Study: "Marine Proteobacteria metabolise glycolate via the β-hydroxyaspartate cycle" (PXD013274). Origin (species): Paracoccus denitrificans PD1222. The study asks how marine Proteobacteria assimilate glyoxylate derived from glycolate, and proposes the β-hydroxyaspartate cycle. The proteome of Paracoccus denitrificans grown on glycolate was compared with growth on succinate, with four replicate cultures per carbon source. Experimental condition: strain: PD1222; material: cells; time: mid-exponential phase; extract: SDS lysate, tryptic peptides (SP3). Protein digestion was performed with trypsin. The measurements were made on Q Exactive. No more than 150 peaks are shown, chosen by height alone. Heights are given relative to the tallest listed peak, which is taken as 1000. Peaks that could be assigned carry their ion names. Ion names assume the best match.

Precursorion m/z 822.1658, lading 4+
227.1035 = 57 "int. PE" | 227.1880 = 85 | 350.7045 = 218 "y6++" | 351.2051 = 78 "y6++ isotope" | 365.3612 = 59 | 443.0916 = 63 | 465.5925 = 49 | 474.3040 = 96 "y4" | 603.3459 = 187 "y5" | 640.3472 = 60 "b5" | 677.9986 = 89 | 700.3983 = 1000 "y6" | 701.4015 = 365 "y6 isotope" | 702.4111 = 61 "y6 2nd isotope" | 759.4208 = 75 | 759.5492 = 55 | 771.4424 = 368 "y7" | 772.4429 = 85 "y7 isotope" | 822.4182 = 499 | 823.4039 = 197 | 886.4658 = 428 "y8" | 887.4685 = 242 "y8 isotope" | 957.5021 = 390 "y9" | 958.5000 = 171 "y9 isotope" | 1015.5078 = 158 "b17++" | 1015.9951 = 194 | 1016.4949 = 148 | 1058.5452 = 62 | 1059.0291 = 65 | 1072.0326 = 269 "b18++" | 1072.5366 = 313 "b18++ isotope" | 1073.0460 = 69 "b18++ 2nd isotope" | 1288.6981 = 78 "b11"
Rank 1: LEFHLLHIGDLPHYNDDLWADAPESVLR, 0.90
Modifications: none
Calculated monoisotopic mass: 3284.6255 Da
Explained intensity: 74%
Bond coverage: 10 of 27
Observed mass: 3284.634 Da
Residues the ladder does not order: L1-L5, L6-L11, P12-D17, S25-R28